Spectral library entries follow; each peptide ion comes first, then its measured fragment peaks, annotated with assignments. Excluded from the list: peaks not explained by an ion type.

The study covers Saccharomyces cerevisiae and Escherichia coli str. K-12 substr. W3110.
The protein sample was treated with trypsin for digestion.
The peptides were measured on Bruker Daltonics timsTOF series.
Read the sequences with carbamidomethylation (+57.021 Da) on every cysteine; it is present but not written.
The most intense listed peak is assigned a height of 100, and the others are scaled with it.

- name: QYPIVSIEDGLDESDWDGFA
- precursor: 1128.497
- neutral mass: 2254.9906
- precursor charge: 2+
275.098 [14] (b2-NH3)
389.180 [9] (b3)
409.178 [19] (y4)
485.240 [18] (b4-NH3)
502.263 [35] (b4)
583.317 [21] (b5-H2O)
595.247 [16] (y5)
601.335 [100] (b5)
688.367 [21] (b6)
692.278 [9] (y6-H2O)
710.271 [23] (y6)
783.439 [26] (b7-H2O)
797.312 [39] (y7)
801.456 [23] (b7)
926.352 [31] (y8)
930.489 [26] (b8)
1023.370 [8] (y9-H2O)
1041.381 [37] (y9)
1045.517 [24] (b9)
1120.004 [12] (p-NH3²⁺)
1187.630 [7] (a11)
1215.615 [54] (b11)
1308.494 [8] (y12-H2O)
1326.502 [17] (y12)
1459.686 [25] (b13)
1655.697 [10] (y15)
1656.688 [12] (y15 13C)
1946.860 [28] (y18-H2O)
END
ID confidence: 0.95

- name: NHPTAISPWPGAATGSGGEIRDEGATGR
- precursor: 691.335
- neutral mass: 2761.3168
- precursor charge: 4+
256.143 [1] (int PW-CO)
284.139 [1] (int PW)
297.153 [2] (int PGAA)
398.205 [1] (int PGAAT)
409.712 [3] (b8²⁺)
461.246 [1] (y5)
487.755 [2] (y9²⁺)
521.244 [5] (b5)
567.309 [1] (int PTAISP)
580.788 [2] (y11²⁺)
606.339 [3] (a6)
615.315 [1] (b12²⁺)
634.327 [9] (b6)
652.815 [2] (y13²⁺)
653.311 [2] (y13²⁺ 13C)
688.287 [1] (y7-NH3)
703.351 [10] (b7-H2O)
721.365 [13] (b7)
723.333 [1] (y15-NH3²⁺)
794.379 [2] (y17-NH3²⁺)
802.882 [5] (y17²⁺)
831.390 [13] (y18²⁺)
844.382 [1] (y8-NH3)
976.494 [4] (a9)
1004.489 [15] (b9)
1199.587 [2] (y12-H2O)
1361.633 [17] (y14)
1462.686 [22] (y15)
1533.716 [17] (y16)
1604.758 [12] (y17)
1740.813 [24] (y19-H2O)
1758.830 [100] (y19)
1944.914 [5] (y20)
END
ID confidence: 0.99